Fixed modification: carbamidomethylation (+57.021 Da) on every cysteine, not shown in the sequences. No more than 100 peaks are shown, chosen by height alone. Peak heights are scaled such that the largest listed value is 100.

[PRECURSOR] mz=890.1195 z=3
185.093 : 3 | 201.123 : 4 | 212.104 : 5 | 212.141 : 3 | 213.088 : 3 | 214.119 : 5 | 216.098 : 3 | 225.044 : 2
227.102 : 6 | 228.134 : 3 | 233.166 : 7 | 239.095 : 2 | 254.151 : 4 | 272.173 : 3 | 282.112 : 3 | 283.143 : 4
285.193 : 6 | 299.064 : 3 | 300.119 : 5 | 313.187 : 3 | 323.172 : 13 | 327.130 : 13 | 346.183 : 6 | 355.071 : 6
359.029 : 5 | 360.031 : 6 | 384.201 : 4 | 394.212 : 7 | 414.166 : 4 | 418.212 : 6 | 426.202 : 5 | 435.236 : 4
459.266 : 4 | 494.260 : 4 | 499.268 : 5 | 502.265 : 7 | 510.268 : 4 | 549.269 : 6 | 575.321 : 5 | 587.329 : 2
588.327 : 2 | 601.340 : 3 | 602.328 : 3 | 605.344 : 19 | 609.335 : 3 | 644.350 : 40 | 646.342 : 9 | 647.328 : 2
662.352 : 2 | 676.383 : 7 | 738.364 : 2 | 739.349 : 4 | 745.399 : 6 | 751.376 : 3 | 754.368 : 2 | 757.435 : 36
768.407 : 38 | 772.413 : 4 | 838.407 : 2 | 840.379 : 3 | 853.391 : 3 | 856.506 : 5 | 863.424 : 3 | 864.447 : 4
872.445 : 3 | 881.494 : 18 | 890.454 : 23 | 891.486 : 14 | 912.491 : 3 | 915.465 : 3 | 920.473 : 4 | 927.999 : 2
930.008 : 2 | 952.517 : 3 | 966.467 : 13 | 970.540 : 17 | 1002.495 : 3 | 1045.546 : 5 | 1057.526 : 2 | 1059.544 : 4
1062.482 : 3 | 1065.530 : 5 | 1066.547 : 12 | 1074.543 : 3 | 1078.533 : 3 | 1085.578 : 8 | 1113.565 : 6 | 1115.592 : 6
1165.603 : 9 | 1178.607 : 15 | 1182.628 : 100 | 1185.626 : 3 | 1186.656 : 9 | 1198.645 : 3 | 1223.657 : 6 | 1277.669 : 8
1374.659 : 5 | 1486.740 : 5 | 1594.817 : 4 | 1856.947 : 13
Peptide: GVGVWFVSQNPSDIPDNVLGQLGNR 0.99
PTMs: none | Calculated mass: 2667.3405 Da | Mass error: -1.4 ppm | Share of listed intensity explained: 45% | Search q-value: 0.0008 | Residues the ladder does not order: G1-G3, S8-N10, P11-I14, G23-R25
Annotation: internal-PS at 185.093 | internal-NP at 212.104 | internal-PD at 213.088 | b3 at 214.119 | internal-SQ at 216.098 | internal-PSD-H2O at 282.112 | a4 at 285.193 | internal-PSD at 300.119 | b4 at 313.187 | internal-PDN at 327.130 | y3 at 346.183 | internal-NPSD at 414.166 | internal-PDNV at 426.202 | y4 at 459.266 | b5 at 499.268 | y5 at 587.329 | y6 at 644.350 | b6 at 646.342 | b7 at 745.399 | y7 at 757.435 | y8 at 856.506 | y9 at 970.540 | b10-NH3 at 1057.526 | b10 at 1074.543 | y10 at 1085.578 | y11-NH3 at 1165.603 | y21++ at 1178.607 | y11 at 1182.628 | b14 at 1486.740 | y15 at 1594.817

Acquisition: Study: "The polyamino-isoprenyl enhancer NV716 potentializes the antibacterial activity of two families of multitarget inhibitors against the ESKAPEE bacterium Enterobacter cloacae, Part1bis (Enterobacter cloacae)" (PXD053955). In terms of species, the sample is from Enterobacter cloacae. The sample: strain: ATCC 23355; material: cell lysate; extract: streptavidin enrichment of click-labelled proteins. Protein cleavage by trypsin. Recorded on Q Exactive Plus. Fragment m/z values are singly charged equivalents where a charge could be assigned, and as recorded otherwise.